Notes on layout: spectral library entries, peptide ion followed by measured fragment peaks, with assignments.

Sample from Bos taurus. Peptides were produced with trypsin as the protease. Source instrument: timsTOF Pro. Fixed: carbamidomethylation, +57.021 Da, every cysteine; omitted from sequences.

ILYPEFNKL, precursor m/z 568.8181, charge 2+
* 249.16 -> 2
* 262.12 -> 3
* 357.21 -> 3 y3-NH3
* 365.69 -> 2 y6-NH3^2
* 373.19 -> 5
* 374.17 -> 7 internal PEF
* 374.24 -> 6 y3
* 390.17 -> 7
* 390.24 -> 2 b3
* 391.16 -> 2
* 455.74 -> 3 y7^2
* 460.22 -> 5
* 487.27 -> 2
* 488.21 -> 9 internal PEFN
* 504.28 -> 4 y4-NH3
* 509.24 -> 2
* 521.30 -> 16 y4
* 537.23 -> 3 internal YPEF
* 552.29 -> 2
* 593.30 -> 2
* 599.28 -> 8
* 616.30 -> 24 internal PEFNK
* 634.32 -> 8
* 650.35 -> 12 y5
* 651.27 -> 2
* 652.28 -> 3
* 660.33 -> 2
* 711.38 -> 3
* 712.36 -> 4
* 729.38 -> 21 y6-H2O
* 747.40 -> 100 y6
* 747.43 -> 2
* 762.33 -> 4
* 762.35 -> 3
* 779.38 -> 17
* 874.43 -> 3
* 893.44 -> 8 y7-NH3
* 910.47 -> 48 y7
* 1023.54 -> 4 y8
* 1024.55 -> 5 y8 13C
Reliability: 99%

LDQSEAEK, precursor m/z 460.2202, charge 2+
* 201.08 -> 4 internal EA
* 201.12 -> 3
* 224.11 -> 3
* 229.12 -> 5 b2
* 258.15 -> 5
* 288.12 -> 6 internal SEA
* 313.11 -> 3 internal DQS-H2O
* 314.09 -> 5
* 328.11 -> 10
* 331.12 -> 3 internal DQS
* 337.16 -> 3 y6-H2O^2
* 346.17 -> 5 y6^2
* 347.19 -> 26 y3
* 347.21 -> 3
* 373.13 -> 4
* 398.17 -> 5
* 400.15 -> 3
* 416.17 -> 4 internal QSEA
* 433.15 -> 3
* 442.15 -> 12
* 453.18 -> 3
* 458.22 -> 12 y4-H2O
* 476.23 -> 9 y4
* 478.22 -> 3
* 496.16 -> 5
* 514.17 -> 8
* 527.20 -> 6
* 531.20 -> 10
* 545.21 -> 9
* 549.22 -> 4
* 563.26 -> 58 y5
* 642.23 -> 3
* 655.29 -> 9
* 673.29 -> 56
* 691.32 -> 34 y6
* 692.42 -> 3
* 771.31 -> 5
* 788.32 -> 17
* 801.51 -> 3
* 806.34 -> 100 y7
Reliability: 99%

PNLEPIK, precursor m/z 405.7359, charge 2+
* 212.10 -> 9 b2
* 228.13 -> 6 internal NL
* 260.20 -> 4 y2
* 276.15 -> 6
* 281.13 -> 5
* 297.18 -> 8
* 322.18 -> 4
* 323.13 -> 5
* 325.18 -> 15 b3
* 328.10 -> 5
* 338.26 -> 4
* 340.18 -> 7
* 340.68 -> 8
* 357.14 -> 6
* 357.18 -> 13
* 357.25 -> 80 y3
* 394.25 -> 8
* 409.20 -> 7
* 409.22 -> 7
* 421.19 -> 4
* 426.24 -> 5
* 427.23 -> 4
* 437.20 -> 21 b4-NH3
* 452.25 -> 5
* 454.23 -> 45 b4
* 468.28 -> 24 y4-H2O
* 470.28 -> 8
* 481.20 -> 5
* 486.29 -> 12 y4
* 506.25 -> 7
* 534.26 -> 17 b5-NH3
* 549.30 -> 6
* 551.28 -> 35 b5
* 563.35 -> 5
* 599.38 -> 40 y5
* 609.36 -> 4
* 637.34 -> 7
* 661.35 -> 6
* 696.39 -> 21 y6-NH3
* 713.41 -> 100 y6
Reliability: 98%

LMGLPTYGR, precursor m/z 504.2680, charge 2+
* 191.10 -> 1
* 245.13 -> 2 b2
* 297.66 -> 1
* 302.15 -> 12 b3
* 302.16 -> 6
* 342.76 -> 1
* 348.83 -> 1
* 353.70 -> 1 y6^2
* 362.17 -> 3
* 373.18 -> 1
* 378.17 -> 3 y3-NH3
* 395.20 -> 3 y3
* 396.69 -> 1
* 404.77 -> 1
* 407.72 -> 1
* 410.72 -> 1
* 419.19 -> 2 internal PTYG
* 443.71 -> 1
* 454.22 -> 2
* 454.76 -> 1
* 496.25 -> 3 y4
* 531.26 -> 2
* 533.27 -> 1
* 549.28 -> 5
* 559.24 -> 1
* 575.29 -> 8 y5-H2O
* 576.27 -> 14 y5-NH3
* 593.30 -> 100 y5
* 707.39 -> 4
* 719.37 -> 1
* 746.39 -> 4
* 763.41 -> 64 y7
* 764.45 -> 2
* 772.48 -> 2
* 894.44 -> 16 y8
Reliability: 99%

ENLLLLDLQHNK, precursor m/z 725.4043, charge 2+
* 226.08 -> 7 b2-H2O
* 244.09 -> 12
* 244.09 -> 21 b2
* 311.17 -> 10
* 339.16 -> 23 b3-H2O
* 357.17 -> 60 b3
* 369.21 -> 6
* 398.21 -> 30 y3
* 425.23 -> 16 y7-H2O^2
* 452.25 -> 11 b4-H2O
* 453.23 -> 8 b4-NH3
* 455.28 -> 7
* 470.26 -> 28 b4
* 526.27 -> 11 y4
* 538.32 -> 10 y9-H2O^2
* 547.32 -> 7 y9^2
* 566.31 -> 9 b5-NH3
* 583.34 -> 28 b5
* 603.85 -> 9 y10^2
* 604.35 -> 11 y10^2 13C
* 607.32 -> 8
* 608.32 -> 8
* 620.27 -> 6
* 639.35 -> 25 y5
* 680.40 -> 8
* 696.42 -> 15 b6
* 721.36 -> 14
* 727.40 -> 12
* 737.36 -> 8 y6-NH3
* 754.38 -> 70 y6
* 850.43 -> 7 y7-NH3
* 867.46 -> 100 y7
* 867.49 -> 8
* 963.52 -> 16 y8-NH3
* 980.55 -> 84 y8
* 981.58 -> 6
* 1014.51 -> 6
* 1093.63 -> 35 y9
* 1432.79 -> 18
* 1449.80 -> 47 precursor
Reliability: 99%

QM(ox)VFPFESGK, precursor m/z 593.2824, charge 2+
* 195.08 -> 5
* 217.13 -> 4
* 258.12 -> 4
* 259.07 -> 18 b2-NH3
* 291.17 -> 15 y3
* 330.14 -> 15
* 332.67 -> 4 y6^2
* 357.16 -> 6 b3-H2O
* 358.14 -> 5 b3-NH3
* 358.15 -> 3
* 374.17 -> 7
* 375.17 -> 7 b3
* 384.18 -> 3
* 412.23 -> 5
* 420.20 -> 11 y4
* 426.17 -> 3
* 436.22 -> 4
* 461.20 -> 3 internal PFES
* 480.73 -> 6
* 498.74 -> 9
* 522.24 -> 4 b4
* 552.28 -> 10
* 552.78 -> 5
* 553.27 -> 3
* 564.31 -> 3
* 567.28 -> 12 y5
* 585.21 -> 3
* 599.21 -> 4
* 645.31 -> 8
* 664.33 -> 100 y6
* 664.36 -> 5
* 684.35 -> 5
* 716.34 -> 5
* 749.34 -> 3
* 811.39 -> 37 y7
* 817.39 -> 22
* 877.39 -> 4 b7-H2O
* 910.46 -> 17 y8
* 994.50 -> 3
* 1167.54 -> 53
Reliability: 99%